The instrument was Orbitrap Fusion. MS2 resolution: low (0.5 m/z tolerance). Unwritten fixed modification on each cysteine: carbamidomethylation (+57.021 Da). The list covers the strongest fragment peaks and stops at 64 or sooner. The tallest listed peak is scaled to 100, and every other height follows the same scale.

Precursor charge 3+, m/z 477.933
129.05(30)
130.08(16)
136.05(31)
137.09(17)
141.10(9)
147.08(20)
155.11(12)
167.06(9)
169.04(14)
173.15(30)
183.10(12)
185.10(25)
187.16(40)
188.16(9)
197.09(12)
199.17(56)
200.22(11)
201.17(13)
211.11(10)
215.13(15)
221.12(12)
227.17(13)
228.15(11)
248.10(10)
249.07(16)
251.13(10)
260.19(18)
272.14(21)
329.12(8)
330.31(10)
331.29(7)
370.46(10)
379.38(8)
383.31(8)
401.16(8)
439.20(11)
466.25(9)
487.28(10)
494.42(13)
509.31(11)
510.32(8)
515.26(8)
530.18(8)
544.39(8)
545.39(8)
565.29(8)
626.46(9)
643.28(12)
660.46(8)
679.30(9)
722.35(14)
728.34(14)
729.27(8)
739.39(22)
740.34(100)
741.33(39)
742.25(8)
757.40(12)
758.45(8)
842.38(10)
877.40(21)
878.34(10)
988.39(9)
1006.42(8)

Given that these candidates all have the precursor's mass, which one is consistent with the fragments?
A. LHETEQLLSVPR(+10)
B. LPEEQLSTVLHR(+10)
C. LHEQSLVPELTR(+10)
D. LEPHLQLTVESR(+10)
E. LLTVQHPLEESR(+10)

E = LLTVQHPLEESR(+10). Compare the matched b and y ions: 3 for A, 3 for B, 3 for C, 6 for D and 11 for E.

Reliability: 99%
Annotated peaks: y1-H2O = 167.06 | y1 = 185.10 | a2 = 199.17 | y3²⁺ = 201.17 | b2 = 227.17 | y2 = 272.14 | y3-H2O = 383.31 | y3 = 401.16 | y7²⁺ = 439.20 | y4 = 530.18 | y5 = 643.28 | y6 = 740.34 | y6 iso1 = 741.33 | y7 = 877.40 | y7 iso1 = 878.34